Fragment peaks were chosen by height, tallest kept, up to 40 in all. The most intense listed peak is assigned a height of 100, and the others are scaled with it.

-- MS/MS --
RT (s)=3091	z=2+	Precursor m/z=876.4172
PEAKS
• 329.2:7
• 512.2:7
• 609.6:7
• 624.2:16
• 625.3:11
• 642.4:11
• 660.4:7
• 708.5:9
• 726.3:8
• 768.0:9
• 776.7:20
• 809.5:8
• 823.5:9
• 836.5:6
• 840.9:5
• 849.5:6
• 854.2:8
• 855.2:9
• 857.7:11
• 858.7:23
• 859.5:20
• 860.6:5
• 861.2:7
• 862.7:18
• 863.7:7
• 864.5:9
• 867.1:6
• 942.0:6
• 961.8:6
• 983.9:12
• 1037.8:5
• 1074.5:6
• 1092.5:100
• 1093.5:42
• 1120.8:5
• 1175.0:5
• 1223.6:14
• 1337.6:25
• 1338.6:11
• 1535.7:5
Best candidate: TVTINMPN(+0.98)GDVNNYAK
Estimated confidence: very likely
Next best: none close
Molecular formula: C74H118N20O27S
Explained intensity: 51%
Backbone bonds with an ion: 6 of 15
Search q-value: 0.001
Order not shown by the fragments: T1-V2, T3-I4, P7-G9, V11-K16
Labelled peaks: 708.5 y6 | 823.5 y7 | 1092.5 y10 | 1223.6 y11 | 1337.6 y12 | 776.7 y14 2+ | 660.4 b6 | 1074.5 y10-H2O | 512.2 b5-NH3 | 642.4 b6-H2O | 1093.5 y10 M+1 | 1338.6 y12 M+1

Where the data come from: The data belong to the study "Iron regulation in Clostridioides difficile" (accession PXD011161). Taxon: Clostridioides difficile 050-P50-2011. The sample: material: cells (cytoplasmic proteome); genotype: wild type; treatment: low iron; dose: 0.2 µM iron; time: exponential growth phase; medium: Clostridium difficile minimal medium (CDMM). Digestion protease: trypsin. Fragmentation was carried out by CID, with LTQ Orbitrap Elite as the instrument. MS2 resolution: low (0.5 m/z tolerance).